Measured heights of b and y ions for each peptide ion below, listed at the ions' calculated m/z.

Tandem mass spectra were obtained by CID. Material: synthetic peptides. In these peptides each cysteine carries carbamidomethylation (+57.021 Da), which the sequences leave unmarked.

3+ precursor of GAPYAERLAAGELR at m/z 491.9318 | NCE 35
465.246 (100) [b(9)^2]; 474.267 (56) [y(4)];
545.304 (56) [y(5)]; 507.788 (39) [y(9)^2];
543.307 (33) [y(10)^2]; 616.341 (33) [y(6)];
624.838 (33) [y(11)^2]; 673.365 (28) [y(12)^2];
429.727 (22) [b(8)^2]; 500.764 (22) [b(10)^2];
443.267 (17) [y(8)^2]; 460.219 (17) [b(5)];
288.203 (11) [y(2)]; 529.275 (11) [b(11)^2];
373.185 (6) [b(7)^2]; 417.246 (6) [y(3)]

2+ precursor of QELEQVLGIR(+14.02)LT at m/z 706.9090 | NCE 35
573.372 (100) [y(5)]; 403.266 (84) [y(3)];
590.838 (76) [b(10)^2]; 686.456 (68) [y(6)];
1010.552 (48) [b(9)]; 647.380 (46) [b(11)^2];
840.446 (34) [b(7)]; 516.350 (26) [y(4)];
785.524 (20) [y(7)]; 727.362 (17) [b(6)];
642.880 (15) [y(11)^2]; 913.583 (14) [y(8)];
1155.710 (14) [y(10)]; 628.294 (12) [b(5)];
258.108 (11) [b(2)]; 371.193 (11) [b(3)];
1042.625 (11) [y(9)]; 521.816 (10) [y(9)^2];
1180.668 (7) [b(10)]; 500.235 (6) [b(4)];
897.468 (6) [b(8)]; 233.150 (5) [y(2)];
578.358 (5) [y(10)^2]; 343.732 (1) [y(6)^2];
457.295 (1) [y(8)^2]

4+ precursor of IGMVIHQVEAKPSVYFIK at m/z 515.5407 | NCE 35
649.357 (100) [y(17)^3]; 630.350 (48) [y(16)^3];
553.647 (16) [y(14)^3]; 586.670 (13) [y(15)^3];
427.245 (2) [y(7)^2]; 640.866 (2) [y(11)^2];
704.895 (2) [y(12)^2]; 773.425 (2) [y(13)^2];
829.967 (2) [y(14)^2]; 853.482 (2) [y(7)];
171.113 (1) [b(2)]; 401.222 (1) [b(4)];
526.811 (1) [y(9)^2]; 591.332 (1) [y(10)^2]

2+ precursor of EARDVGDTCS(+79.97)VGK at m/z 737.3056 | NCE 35
672.784 (100) [y(12)^2]; 743.332 (67) [b(7)];
472.215 (50) [b(4)]; 903.328 (39) [y(8)];
628.305 (34) [b(6)]; 844.380 (34) [b(8)];
571.283 (30) [b(5)]; 1002.396 (30) [y(9)];
303.203 (24) [y(3)]; 637.266 (24) [y(11)^2];
846.306 (20) [y(7)]; 630.232 (17) [y(5)];
1117.423 (17) [y(10)]; 664.253 (16) [b(12)^2];
1327.498 (16) [b(12)]; 372.170 (15) [b(7)^2];
1004.410 (15) [b(9)]; 731.279 (13) [y(6)];
357.188 (10) [b(3)]; 470.201 (10) [y(4)];
452.168 (9) [y(8)^2]; 1270.477 (9) [b(11)];
1171.409 (5) [b(10)]; 502.709 (4) [b(9)^2];
635.742 (4) [b(11)^2]; 314.656 (3) [b(6)^2];
422.693 (3) [b(8)^2]; 501.702 (3) [y(9)^2];
586.208 (3) [b(10)^2]; 559.215 (1) [y(10)^2]

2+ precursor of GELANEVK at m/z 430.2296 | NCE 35
673.388 (100) [y(6)]; 560.304 (55) [y(5)];
187.071 (34) [b(2)]; 337.198 (22) [y(6)^2];
300.155 (21) [b(3)]; 489.267 (19) [y(4)];
371.193 (12) [b(4)]; 147.113 (7) [y(1)];
246.181 (6) [y(2)]; 713.346 (6) [b(7)];
401.719 (4) [y(7)^2]; 614.278 (4) [b(6)];
375.224 (3) [y(3)]; 485.235 (2) [b(5)]

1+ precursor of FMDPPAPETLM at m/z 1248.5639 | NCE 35
855.428 (100) [y(8)]; 1099.513 (57) [b(10)];
590.285 (25) [y(5)]; 659.286 (14) [b(6)];
970.455 (12) [y(9)]; 986.429 (12) [b(9)];
758.375 (5) [y(7)]; 885.381 (5) [b(8)];
661.323 (1) [y(6)]

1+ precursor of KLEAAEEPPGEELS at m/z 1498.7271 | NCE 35
728.346 (100) [y(7)]; 771.388 (16) [b(7)];
1151.558 (7) [b(11)]; 1280.600 (5) [b(12)];
631.293 (4) [y(6)]; 642.346 (4) [b(6)];
868.441 (4) [b(8)]; 1393.685 (4) [b(13)];
857.389 (2) [y(8)]; 1022.515 (2) [b(10)]

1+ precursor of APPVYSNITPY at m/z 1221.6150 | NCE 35
943.488 (100) [b(9)]; 842.441 (47) [b(8)];
729.357 (8) [b(7)]; 1040.541 (6) [b(10)];
1053.525 (5) [y(9)]; 1150.578 (5) [y(10)];
615.314 (4) [b(6)]; 528.282 (3) [b(5)];
694.341 (3) [y(6)]; 857.404 (2) [y(7)]

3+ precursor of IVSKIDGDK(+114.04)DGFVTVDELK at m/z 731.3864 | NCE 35
990.500 (100) [y(17)^2]; 713.419 (74) [b(7)];
704.383 (71) [y(6)]; 803.451 (47) [y(7)];
695.354 (38) [b(12)^2]; 1007.541 (31) [y(9)];
656.398 (27) [b(6)]; 682.856 (22) [y(11)^2];
389.239 (20) [y(3)]; 593.309 (20) [b(10)^2];
828.446 (20) [b(8)]; 603.335 (18) [y(5)];
1023.523 (17) [b(18)^2]; 882.936 (16) [y(15)^2];
950.519 (16) [y(8)]; 1040.034 (16) [y(18)^2];
768.881 (15) [y(13)^2]; 844.946 (15) [b(15)^2];
504.266 (14) [y(4)]; 541.371 (14) [b(5)];
966.981 (14) [b(17)^2]; 902.460 (12) [b(16)^2];
260.197 (11) [y(2)]; 744.888 (11) [b(13)^2];
1122.568 (10) [y(10)]; 826.394 (9) [y(14)^2];
946.984 (9) [y(16)^2]; 795.412 (8) [b(14)^2];
1185.611 (8) [b(10)]; 621.820 (7) [b(11)^2];
428.287 (6) [b(4)]; 561.787 (6) [y(10)^2];
402.229 (5) [y(7)^2]; 535.796 (5) [b(9)^2];
357.213 (4) [b(7)^2]; 740.370 (4) [y(12)^2];
1070.584 (4) [b(9)]; 213.160 (3) [b(2)];
300.192 (3) [b(3)]; 352.695 (3) [y(6)^2];
414.727 (3) [b(8)^2]; 475.763 (3) [y(8)^2];
271.189 (2) [b(5)^2]; 302.171 (2) [y(5)^2];
1242.632 (2) [b(11)]